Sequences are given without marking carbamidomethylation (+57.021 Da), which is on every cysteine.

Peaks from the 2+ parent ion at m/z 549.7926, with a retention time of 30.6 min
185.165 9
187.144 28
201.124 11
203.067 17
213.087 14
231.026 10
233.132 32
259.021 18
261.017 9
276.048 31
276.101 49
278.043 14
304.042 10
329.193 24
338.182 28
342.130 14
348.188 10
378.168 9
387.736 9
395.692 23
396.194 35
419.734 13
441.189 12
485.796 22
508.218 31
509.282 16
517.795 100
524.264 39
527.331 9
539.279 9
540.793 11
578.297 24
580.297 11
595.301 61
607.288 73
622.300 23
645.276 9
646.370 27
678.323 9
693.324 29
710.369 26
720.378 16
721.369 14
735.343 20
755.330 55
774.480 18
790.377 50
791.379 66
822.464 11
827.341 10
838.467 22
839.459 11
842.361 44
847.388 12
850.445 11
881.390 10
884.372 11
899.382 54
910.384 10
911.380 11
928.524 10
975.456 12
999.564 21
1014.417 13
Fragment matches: y5+ = 710.369, y6+ +K = 838.467, y6++ = 419.734, y5-CH4SO+ = 646.370, y6-CH4SO++ = 387.736, a2+ = 233.132, prec-CH4SO++ = 517.795, prec-H2O++ = 540.793
Putative IDs:
1. M[+15.9949]LKQM[+15.9949]LFR (prob. 0.90)
Modified residues: oxidation on M1 and oxidation on M5 | Formula: C48H83N13O12S2 | Error: -1.7 ppm | Matched intensity: 16% | Cleavages seen: 2 of 7 | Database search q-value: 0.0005 | Protein match: Proteasome subunit beta type-7 (PSMB7, Q99436) | Residues: 125-132 | Organism: Homo sapiens

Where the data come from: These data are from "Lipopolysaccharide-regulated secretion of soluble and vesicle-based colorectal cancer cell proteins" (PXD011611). Sample species: Homo sapiens. Conditions of this sample: health: colorectal cancer. Digestion protease: trypsin. For these measurements the instrument was Q Exactive and fragmentation was done by HCD.